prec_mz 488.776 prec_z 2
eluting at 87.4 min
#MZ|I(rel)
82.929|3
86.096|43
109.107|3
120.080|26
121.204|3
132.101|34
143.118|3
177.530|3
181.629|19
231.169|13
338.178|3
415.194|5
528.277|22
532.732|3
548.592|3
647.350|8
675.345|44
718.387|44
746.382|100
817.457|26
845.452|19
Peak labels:
- y1, 132.101
- y2, 231.169
- b3, 415.194
- b4, 528.277
- b5, 675.345
- b5^2, 338.178
- b6, 746.382
- b7, 845.452
- a5, 647.350
- a6, 718.387
- a7, 817.457
- immonium L/I, 86.096
- immonium F, 120.080
Best hit: REEIFAVI
Confidence in the match: firm, 99%
Lower-ranked matches: none close
Chemical formula: C45H73N11O13
Bonds covered: 5 of 7
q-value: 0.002
Observed mass: 975.537 Da
Cleavage: one end was not made by the enzyme

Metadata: Species of origin: Arabidopsis thaliana. Recorded for this sample: genotype: DCS1 overexpression (YFP tag); treatment: immunoprecipitation bait DCS1 (YFP tag). Protein cleavage by trypsin. Instrument used: Orbitrap Fusion. Fragmentation used: HCD.